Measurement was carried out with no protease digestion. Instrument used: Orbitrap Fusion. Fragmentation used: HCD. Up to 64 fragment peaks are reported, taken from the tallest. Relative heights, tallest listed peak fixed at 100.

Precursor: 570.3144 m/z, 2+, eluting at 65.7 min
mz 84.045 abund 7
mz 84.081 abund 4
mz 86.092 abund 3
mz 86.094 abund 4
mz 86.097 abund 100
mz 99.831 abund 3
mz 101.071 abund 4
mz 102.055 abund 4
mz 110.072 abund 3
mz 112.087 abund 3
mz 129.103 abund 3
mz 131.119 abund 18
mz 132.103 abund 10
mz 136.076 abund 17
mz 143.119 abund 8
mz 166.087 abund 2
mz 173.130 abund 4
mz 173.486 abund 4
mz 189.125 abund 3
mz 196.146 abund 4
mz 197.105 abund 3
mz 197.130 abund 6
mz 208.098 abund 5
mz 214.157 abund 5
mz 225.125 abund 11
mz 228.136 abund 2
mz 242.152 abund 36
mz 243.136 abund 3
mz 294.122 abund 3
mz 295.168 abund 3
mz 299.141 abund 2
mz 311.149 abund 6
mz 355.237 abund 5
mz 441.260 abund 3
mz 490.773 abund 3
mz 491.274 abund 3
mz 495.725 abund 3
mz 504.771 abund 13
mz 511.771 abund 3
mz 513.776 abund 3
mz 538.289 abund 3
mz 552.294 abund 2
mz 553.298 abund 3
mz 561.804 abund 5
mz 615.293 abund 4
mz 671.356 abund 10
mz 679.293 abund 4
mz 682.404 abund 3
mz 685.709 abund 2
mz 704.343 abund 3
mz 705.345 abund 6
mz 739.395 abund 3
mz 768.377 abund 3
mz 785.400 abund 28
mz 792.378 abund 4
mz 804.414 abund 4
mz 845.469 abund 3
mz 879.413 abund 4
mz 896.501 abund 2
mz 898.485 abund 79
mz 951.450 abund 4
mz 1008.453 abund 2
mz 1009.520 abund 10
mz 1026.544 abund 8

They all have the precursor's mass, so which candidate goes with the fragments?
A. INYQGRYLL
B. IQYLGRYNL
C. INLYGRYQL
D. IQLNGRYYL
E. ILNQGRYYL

D, namely IQLNGRYYL.

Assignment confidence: confident
Annotation:
- 84.045: imm(Q-NH3)
- 86.097: imm(L/I)
- 101.071: imm(Q)
- 112.087: imm(R-NH3)
- 132.103: y1
- 136.076: imm(Y)
- 214.157: a2
- 225.125: b2-NH3
- 228.136: int. LN
- 242.152: b2
- 295.168: y2
- 355.237: b3
- 441.260: int. LNGR
- 504.771: b8++
- 513.776: y8++
- 561.804: precursor-NH3++
- 671.356: y5
- 682.404: b6
- 768.377: y6-NH3
- 785.400: y6
- 845.469: b7
- 898.485: y7
- 1009.520: y8-NH3
- 1026.544: y8
Looks chimeric with: RM[Oxidation]YPDLSEL, 2+, precursor 570.27. Ions: b5 679.293, b6 792.378, b7 879.413, b8 1008.453